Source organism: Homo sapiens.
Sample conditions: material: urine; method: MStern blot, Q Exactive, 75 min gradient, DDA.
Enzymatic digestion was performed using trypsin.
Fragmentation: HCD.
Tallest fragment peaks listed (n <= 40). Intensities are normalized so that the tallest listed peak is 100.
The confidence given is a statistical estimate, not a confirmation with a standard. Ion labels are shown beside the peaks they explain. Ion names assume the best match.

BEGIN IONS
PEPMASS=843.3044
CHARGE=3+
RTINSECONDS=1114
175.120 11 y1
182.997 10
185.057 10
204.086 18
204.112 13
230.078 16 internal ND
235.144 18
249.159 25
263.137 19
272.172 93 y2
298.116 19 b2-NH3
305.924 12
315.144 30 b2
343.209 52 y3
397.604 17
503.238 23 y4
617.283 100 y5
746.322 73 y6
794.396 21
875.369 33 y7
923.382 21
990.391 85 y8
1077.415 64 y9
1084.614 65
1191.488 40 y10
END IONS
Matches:
1. WQC(+57.02)DGQNDC(+57.02)GDNSDEENC(+57.02)APR at M+1 (fairly confident, 90%)
Mods: carbamidomethylation on C3, carbamidomethylation on C9 and carbamidomethylation on C18; Elemental formula: C95H139N33O43S3; Monoisotopic mass: 2525.8867 Da; Explained intensity: 72%; Bonds covered: 11 of 20; Source protein: Low-density lipoprotein receptor-related protein 2 (LRP2, P98164); Location: 3737-3757; Organism: Homo sapiens; Measured neutral mass: 2526.891 Da (M+1 peak); Stretches of unproven order: W1-Q2, C3-D11